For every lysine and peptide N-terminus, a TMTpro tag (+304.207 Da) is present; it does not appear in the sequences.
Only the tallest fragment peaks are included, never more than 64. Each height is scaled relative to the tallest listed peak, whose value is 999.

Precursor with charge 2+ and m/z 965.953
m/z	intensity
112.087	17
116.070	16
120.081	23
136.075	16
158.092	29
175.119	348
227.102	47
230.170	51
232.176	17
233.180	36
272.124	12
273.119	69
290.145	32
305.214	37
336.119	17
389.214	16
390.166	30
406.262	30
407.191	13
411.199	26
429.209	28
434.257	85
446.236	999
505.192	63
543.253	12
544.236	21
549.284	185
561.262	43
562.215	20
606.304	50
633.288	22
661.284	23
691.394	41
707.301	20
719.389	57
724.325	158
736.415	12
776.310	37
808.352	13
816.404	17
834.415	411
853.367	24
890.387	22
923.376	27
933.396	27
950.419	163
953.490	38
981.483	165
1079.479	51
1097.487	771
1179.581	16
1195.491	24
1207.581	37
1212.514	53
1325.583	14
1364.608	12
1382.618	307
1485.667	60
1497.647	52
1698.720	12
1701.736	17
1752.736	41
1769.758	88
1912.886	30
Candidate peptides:
* EDGLDFPEYDGVDR (confidence 0.99)
Calculated mass: 1929.8917 Da
Cleavages seen: 13 of 13
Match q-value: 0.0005
From protein: Calsequestrin-1 (Casq1, O09165)
Location: 35-48
Cleavage: one end was not made by the enzyme
Assigned peaks:
112.09,immonium R-NH3
120.08,immonium F
136.08,immonium Y
158.09,y1-NH3
175.12,y1
227.10,internal PE
272.12,internal DGV
273.12,y2-NH3
290.15,y2
305.21,whole tag
336.12,internal YDG
389.21,y3
390.17,internal PEY
406.26,a1
429.21,y4-NH3
434.26,b1
446.24,y4
505.19,internal PEYD
543.25,y5-H2O
544.24,y5-NH3
549.28,b2
561.26,y5
562.22,internal PEYDG
606.30,b3
661.28,internal PEYDGV
691.39,a4
707.30,y6-NH3
719.39,b4
724.33,y6
816.40,b5-H2O
834.42,b5
853.37,y7
933.40,y8-NH3
950.42,y8
953.49,a6
981.48,b6
1079.48,y9-H2O
1097.49,y9
1179.58,a8
1195.49,y10-NH3
1207.58,b8
1212.51,y10
1364.61,y12-H2O
1382.62,y12
1485.67,b10
1497.65,y13

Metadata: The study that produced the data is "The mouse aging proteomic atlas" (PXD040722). Sample from Mus musculus. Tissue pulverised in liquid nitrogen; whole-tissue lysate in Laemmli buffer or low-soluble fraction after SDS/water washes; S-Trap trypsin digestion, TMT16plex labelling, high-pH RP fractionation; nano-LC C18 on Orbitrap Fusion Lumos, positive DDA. Sample details: strain: C57BL/6J; genotype: wild type; mixed in run: ages 6, 15, 24 and 30 months. Cleavage enzyme: trypsin. Instrument = Orbitrap Fusion Lumos.